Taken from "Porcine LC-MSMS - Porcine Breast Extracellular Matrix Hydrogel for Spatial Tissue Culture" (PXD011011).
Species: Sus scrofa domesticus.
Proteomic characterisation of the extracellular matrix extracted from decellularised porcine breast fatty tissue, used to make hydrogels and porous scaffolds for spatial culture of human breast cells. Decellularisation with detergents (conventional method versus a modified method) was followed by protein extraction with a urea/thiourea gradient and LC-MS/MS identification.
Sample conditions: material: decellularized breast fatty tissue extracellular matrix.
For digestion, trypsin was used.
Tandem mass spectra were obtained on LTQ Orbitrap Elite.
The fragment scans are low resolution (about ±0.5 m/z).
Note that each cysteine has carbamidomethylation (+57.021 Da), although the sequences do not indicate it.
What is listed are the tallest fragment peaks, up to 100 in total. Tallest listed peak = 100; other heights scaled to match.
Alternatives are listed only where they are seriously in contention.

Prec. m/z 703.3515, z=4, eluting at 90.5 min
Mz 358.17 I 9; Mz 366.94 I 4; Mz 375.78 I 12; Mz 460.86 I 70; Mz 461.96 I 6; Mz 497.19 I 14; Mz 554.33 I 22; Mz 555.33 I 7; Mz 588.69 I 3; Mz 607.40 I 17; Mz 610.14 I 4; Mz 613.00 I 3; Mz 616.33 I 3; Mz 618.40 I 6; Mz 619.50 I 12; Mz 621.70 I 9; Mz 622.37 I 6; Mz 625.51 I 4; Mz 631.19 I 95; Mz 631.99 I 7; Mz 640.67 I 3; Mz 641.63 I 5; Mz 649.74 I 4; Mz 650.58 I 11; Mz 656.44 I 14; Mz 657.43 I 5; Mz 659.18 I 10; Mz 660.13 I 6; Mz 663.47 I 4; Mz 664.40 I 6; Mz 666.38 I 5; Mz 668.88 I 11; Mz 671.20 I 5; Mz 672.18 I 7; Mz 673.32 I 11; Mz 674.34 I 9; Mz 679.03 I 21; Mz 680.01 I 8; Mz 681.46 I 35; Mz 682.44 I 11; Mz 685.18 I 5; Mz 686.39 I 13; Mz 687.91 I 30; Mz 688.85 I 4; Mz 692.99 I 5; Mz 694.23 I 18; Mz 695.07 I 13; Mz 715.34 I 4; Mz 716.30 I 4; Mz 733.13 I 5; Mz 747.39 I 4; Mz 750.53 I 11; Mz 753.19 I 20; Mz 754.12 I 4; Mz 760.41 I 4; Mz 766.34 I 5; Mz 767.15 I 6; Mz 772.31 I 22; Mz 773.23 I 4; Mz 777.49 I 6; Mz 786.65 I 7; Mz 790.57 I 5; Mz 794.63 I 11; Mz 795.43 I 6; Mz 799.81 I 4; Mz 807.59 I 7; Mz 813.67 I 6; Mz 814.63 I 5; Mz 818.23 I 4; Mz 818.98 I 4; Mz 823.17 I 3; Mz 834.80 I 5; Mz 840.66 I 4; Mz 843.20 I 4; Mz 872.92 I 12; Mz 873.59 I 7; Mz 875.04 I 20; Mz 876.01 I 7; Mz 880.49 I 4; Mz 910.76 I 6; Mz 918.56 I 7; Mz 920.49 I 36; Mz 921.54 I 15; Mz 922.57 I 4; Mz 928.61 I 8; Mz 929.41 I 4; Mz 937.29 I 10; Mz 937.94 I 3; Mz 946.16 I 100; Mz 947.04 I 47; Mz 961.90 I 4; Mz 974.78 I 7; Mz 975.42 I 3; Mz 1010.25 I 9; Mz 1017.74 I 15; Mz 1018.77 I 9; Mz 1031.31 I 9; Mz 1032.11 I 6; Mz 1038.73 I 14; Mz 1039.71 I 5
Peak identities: 946.16 b20++, 631.19 b20+++, 460.86 y10++, 920.49 y10, 687.91 b22+++, 772.31 b25+++ or y25-H2O+++, 554.33 y6, 753.19 b24+++, 607.40 b6 or b19+++, 1017.74 y22++, 921.54 y10 isotope, 497.19 y5, 872.92 b18-H2O++ or y28+++, 375.78 y8++, 750.53 y8, 668.88 b21+++, 1031.31 b22++, 555.33 y6 isotope, 807.59 y9, 664.40 b7, 777.49 b8
Peptide: GHNGLQGLP(ox)GLAGHHGDQGAP(ox)GPVGPAGPR (probable)
PTMs: oxidation on P9 and oxidation on P21
Molecular formula: C119H184N42O38
Precursor error: +0.4 ppm
Intensity explained: 47%
Bond coverage: 7 of 29
From protein: Alpha2 chain of type I collagen (COL1A2, A0A1S7J1Y9)
Location: 1024-1053
Species: Sus scrofa